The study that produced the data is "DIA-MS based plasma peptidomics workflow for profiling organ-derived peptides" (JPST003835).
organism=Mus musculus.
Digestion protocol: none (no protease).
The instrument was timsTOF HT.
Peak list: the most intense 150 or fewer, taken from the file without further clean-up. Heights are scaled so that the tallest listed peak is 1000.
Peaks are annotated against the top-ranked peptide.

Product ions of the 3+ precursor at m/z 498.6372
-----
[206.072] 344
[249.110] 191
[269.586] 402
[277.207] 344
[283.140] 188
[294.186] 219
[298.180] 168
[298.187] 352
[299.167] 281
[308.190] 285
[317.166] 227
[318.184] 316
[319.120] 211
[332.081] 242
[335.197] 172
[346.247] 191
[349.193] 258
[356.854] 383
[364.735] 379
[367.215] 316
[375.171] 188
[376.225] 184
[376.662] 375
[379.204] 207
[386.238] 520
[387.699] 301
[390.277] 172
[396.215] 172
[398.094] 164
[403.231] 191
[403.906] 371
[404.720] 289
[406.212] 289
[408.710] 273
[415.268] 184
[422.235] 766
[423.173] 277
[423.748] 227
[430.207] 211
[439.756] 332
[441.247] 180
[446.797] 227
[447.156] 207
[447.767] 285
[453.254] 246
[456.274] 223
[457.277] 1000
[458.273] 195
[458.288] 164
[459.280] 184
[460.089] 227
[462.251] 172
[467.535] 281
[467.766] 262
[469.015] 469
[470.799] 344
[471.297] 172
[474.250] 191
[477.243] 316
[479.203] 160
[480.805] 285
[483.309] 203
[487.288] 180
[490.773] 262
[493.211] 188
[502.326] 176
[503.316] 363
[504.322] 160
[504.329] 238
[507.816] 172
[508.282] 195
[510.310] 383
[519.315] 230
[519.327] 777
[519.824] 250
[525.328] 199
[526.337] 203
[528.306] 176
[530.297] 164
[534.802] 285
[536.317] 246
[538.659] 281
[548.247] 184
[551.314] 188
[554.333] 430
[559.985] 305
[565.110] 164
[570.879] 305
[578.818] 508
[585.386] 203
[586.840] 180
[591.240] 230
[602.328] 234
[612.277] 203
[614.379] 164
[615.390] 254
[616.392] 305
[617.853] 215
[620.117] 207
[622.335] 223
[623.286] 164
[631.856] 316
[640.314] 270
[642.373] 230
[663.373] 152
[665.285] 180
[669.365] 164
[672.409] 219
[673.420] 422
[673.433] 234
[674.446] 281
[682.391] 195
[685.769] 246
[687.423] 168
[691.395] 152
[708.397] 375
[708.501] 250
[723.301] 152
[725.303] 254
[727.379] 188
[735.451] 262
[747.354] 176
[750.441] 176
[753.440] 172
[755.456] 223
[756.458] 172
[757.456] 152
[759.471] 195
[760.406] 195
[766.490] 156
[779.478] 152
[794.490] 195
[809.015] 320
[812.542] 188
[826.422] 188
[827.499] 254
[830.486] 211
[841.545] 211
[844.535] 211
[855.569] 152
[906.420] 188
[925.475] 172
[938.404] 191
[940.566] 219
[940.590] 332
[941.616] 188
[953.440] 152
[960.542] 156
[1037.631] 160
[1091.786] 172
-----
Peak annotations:
503.316 y(4)
673.420 y(6) +AV
940.590 y(9) +PGL
470.799 y(9)^2
1037.631 y(10) +P
519.327 y(10)^2
457.277 b(4)
554.333 b(5) +P
708.397 b(7) +PG
617.853 b(12)^2
510.310 y(10)-18^2
536.317 b(5)-18
487.288 b(10)-18^2
526.337 a(5)
471.297 y(9)^2 iso1
504.322 y(4) iso1
519.824 y(10)^2 iso1
Ranked matches:
1. KQSLPPGLAVKDLK (confidence 90%)
Explained intensity: 16%; Source protein: Large ribosomal subunit protein eL38 (Rpl38, Q9JJI8); Protein positions: 57-70; Taxon: Mus musculus; Precursor neutral mass: 1492.890 Da; Residues the ladder does not order: K1-L4, P6-G7, A9-V10, K11-D12, L13-K14